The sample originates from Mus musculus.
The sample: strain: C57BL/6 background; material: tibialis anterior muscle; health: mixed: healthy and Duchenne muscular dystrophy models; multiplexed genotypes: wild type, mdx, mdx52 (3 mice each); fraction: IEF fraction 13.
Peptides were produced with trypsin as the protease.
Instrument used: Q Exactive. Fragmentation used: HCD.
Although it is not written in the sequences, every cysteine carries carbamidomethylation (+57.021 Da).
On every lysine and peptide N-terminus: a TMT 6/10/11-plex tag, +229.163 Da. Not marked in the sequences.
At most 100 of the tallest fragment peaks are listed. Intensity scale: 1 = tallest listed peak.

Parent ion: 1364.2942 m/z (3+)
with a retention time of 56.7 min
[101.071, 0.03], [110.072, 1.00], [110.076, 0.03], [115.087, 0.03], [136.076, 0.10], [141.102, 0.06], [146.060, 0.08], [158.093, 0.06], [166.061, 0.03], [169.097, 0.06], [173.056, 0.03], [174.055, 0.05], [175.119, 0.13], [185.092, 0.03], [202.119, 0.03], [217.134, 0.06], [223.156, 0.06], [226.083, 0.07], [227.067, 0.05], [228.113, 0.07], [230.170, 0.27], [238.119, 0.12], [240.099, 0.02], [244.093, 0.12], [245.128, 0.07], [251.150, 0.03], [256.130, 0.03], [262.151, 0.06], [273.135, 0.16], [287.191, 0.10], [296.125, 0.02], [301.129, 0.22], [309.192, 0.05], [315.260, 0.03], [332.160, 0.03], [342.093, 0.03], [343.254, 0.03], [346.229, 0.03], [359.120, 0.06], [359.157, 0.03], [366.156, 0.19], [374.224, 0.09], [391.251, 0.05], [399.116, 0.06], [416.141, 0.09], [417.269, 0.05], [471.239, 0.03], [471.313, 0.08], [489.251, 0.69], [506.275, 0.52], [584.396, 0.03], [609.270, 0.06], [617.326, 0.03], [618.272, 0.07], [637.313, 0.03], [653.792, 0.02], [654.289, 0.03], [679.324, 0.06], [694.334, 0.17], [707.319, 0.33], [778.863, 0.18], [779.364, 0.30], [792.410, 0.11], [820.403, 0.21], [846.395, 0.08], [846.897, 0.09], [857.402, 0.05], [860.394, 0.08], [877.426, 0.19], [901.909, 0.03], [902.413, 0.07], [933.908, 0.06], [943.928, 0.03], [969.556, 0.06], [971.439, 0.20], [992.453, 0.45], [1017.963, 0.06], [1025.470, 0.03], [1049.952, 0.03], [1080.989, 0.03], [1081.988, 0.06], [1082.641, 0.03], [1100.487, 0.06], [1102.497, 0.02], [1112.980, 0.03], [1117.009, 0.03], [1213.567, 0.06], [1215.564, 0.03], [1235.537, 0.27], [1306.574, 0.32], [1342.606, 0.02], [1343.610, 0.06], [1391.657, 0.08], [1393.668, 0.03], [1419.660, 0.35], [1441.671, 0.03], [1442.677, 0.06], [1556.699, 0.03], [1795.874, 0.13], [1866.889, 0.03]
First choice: GSDW[Dioxidation]LGDQDAIHYM[Oxidation]TEQAPASVVELENYGMPFSR
Estimated probability: 90%
PTMs: dioxidation on W4 and oxidation on M14; Calculated mass: 4089.8564 Da; Mass error: +1.1 ppm; Share of listed intensity explained: 79%; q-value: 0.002; Protein match: Succinate dehydrogenase [ubiquinone] flavoprotein subunit, mitochondrial (Sdha, Q8K2B3); Organism: Mus musculus; Precursor neutral mass: 4089.861 Da
Peak identities:
101.071 Q immonium
110.072 H immonium
136.076 Y immonium
141.102 internal AP-CO
158.093 y1-NH3
169.097 internal AP
173.056 internal GD
175.119 y1
223.156 internal IH-CO
230.170 whole tag
238.119 internal PAS-H2O
244.093 internal DQ
245.128 y2-NH3
251.150 internal IH
256.130 internal PAS
262.151 y2
273.135 internal HY-CO
287.191 b1
301.129 internal HY
332.160 internal W[Dioxidation]L
346.229 a2
359.120 internal DQD
359.157 internal TEQ
374.224 b2
416.141 internal GDQD
471.239 b3-H2O
489.251 b3
506.275 y4
637.313 y5
679.324 a4
694.334 y6
707.319 b4
778.863 b12++
779.364 b12++ iso1
792.410 a5
820.403 b5
857.402 y7
860.394 b13++
877.426 b6
933.908 b14++
971.439 y8
992.453 b7
1100.487 y9
1102.497 b8-H2O
1112.980 b17++
1213.567 y10
1235.537 b9
1306.574 b10
1342.606 y11
1391.657 a11
1419.660 b11
1441.671 y12
1795.874 y16
1866.889 y17